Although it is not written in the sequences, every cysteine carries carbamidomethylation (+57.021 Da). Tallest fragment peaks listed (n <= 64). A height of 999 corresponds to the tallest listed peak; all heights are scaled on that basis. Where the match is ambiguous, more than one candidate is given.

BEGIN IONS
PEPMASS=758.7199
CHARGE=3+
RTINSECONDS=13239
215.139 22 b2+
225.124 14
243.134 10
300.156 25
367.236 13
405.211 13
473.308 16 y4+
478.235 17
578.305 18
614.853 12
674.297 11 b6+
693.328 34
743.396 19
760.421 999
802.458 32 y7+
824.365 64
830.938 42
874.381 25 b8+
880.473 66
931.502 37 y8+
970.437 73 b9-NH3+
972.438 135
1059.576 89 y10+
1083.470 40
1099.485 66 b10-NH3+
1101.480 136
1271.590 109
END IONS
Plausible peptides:
* TLSNEEAELEVGAEETVLNVK, fairly high, 90%
PTMs: none
Molecular formula: C96H160N24O39
Theoretical neutral mass: 2273.1275 Da
Explained intensity: 17%
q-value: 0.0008
Neutral mass: 2273.138 Da

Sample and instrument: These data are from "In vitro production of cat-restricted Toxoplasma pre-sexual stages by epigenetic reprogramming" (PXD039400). Species in the dataset: Homo sapiens and Toxoplasma gondii RH. Sample conditions: strain: RH AP2XII-1 mAID / AP2XI-2 mAID; material: infected human foreskin fibroblast cells; genotype: AP2XII-1 and AP2XI-2 conditional double knockdown (auxin-inducible degron); treatment: indole-3-acetic acid (AP2 depletion); time: 48 h; medium: DMEM with 10% fetal bovine serum. Protein cleavage by trypsin. Source instrument: Q Exactive HF.